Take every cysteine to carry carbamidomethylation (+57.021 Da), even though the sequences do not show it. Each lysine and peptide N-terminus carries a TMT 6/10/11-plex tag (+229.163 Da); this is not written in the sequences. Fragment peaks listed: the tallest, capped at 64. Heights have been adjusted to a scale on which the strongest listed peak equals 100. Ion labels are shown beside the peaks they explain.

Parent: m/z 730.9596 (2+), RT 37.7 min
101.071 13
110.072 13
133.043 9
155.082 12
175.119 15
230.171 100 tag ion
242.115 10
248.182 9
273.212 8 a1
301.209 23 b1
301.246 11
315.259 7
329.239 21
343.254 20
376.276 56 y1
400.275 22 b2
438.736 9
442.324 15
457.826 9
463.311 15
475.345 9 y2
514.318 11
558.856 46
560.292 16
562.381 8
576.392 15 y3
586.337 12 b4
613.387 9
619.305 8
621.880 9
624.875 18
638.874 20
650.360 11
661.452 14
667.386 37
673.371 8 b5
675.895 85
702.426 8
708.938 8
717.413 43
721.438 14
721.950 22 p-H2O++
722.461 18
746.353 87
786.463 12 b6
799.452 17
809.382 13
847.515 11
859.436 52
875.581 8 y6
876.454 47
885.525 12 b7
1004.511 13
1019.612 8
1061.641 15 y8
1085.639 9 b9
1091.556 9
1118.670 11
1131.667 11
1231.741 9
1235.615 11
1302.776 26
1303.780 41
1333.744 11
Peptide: AVGESLVTVK
Probability correct: 99%
Also possible: none
Molecular formula: C60[13C]8H119N13[15N]2O19 | Calculated mass: 1459.9016 Da | Error: +2.1 ppm | Share of listed intensity explained: 26% | Protein match: GRIP and coiled-coil domain-containing protein 2 (Gcc2, D3ZZL9) | Organism: Rattus norvegicus

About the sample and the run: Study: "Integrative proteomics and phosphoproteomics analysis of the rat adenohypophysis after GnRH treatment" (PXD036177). The sample analysed here came from Rattus norvegicus. Conditions of this sample: material: adenohypophysis; multiplexed conditions: negative control and GnRH (gonadorelin) treated. The protease here was trypsin. Run on Q Exactive HF, fragmented with HCD.